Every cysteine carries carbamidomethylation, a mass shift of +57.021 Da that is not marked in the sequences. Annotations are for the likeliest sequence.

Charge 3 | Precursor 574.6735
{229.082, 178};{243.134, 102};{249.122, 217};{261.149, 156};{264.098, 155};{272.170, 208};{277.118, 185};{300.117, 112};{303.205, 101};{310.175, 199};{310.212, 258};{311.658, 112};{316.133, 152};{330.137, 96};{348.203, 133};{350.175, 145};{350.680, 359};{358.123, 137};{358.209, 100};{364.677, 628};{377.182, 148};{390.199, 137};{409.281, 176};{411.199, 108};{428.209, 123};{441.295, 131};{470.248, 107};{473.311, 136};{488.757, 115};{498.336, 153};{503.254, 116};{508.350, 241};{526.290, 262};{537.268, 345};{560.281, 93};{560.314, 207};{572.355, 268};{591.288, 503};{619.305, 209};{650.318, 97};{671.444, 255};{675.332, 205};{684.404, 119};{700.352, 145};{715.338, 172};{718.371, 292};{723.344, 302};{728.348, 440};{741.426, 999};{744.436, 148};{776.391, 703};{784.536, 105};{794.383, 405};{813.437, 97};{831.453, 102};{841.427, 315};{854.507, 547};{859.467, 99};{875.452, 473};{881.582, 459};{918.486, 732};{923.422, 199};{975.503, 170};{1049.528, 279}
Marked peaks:
310.212 → int. PIV
348.203 → b3
364.677 → b6++
409.281 → int. PIVV
441.295 → y8++
473.311 → y4
508.350 → int. PIVVV
526.290 → b9++
591.288 → b5
671.444 → y6
700.352 → a6
728.348 → b6
784.536 → y7
813.437 → a7
841.427 → b7
881.582 → y8
Best hit: (+26)-HAIQDHLPIVVVINK (confidence 0.85)
Error: -0.1 ppm
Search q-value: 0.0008
Precursor neutral mass: 1720.999 Da

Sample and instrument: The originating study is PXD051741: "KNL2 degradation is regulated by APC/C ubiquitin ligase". The sample was sourced from Arabidopsis thaliana. Sample details: extract: IgG bead affinity purification, in-gel tryptic digest. Digestion of the proteins employed trypsin. Instrument = maXis.